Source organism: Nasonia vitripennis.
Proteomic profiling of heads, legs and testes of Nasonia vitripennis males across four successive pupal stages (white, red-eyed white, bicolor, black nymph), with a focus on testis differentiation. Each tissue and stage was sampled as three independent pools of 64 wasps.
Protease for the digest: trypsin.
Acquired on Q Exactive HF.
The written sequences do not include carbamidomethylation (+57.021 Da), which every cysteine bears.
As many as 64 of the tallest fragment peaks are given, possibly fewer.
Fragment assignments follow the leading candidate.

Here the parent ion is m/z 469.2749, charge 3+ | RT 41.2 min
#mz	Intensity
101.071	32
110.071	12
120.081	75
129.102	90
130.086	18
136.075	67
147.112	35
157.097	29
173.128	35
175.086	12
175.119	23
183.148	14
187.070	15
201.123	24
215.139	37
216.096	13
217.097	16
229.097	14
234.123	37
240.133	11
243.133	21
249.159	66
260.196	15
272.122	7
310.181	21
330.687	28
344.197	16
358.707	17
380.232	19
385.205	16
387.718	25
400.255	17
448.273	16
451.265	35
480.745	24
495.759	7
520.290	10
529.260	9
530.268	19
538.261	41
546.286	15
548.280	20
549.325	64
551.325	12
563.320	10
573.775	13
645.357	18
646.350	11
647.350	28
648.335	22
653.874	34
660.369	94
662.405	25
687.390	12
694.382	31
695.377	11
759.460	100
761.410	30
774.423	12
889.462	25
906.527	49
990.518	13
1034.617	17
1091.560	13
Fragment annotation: 147.112 is y1+, 260.196 is y2+, 448.273 is y4+, 549.325 is y5+, 662.405 is y6+, 759.460 is y7+, 380.232 is y7++, 906.527 is y8+, 1034.617 is y9+, 653.874 is y12++, 157.097 is b2+, 647.350 is b6+, 130.086 is y1-NH3+, 645.357 is y12-NH3++, 129.102 is a2+, 101.071 is imm(Q), 120.081 is imm(F)
Proposed peptide: VGSQKFPLTSTLK, probability 0.99
Mods: none
Formula: C64H108N16O19
Calculated monoisotopic mass: 1404.7977 Da
Mass error: +3.7 ppm
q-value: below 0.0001
Protein match: Calcium-transporting ATPase (100113791, A0A7M7T782)
Measured neutral mass: 1404.803 Da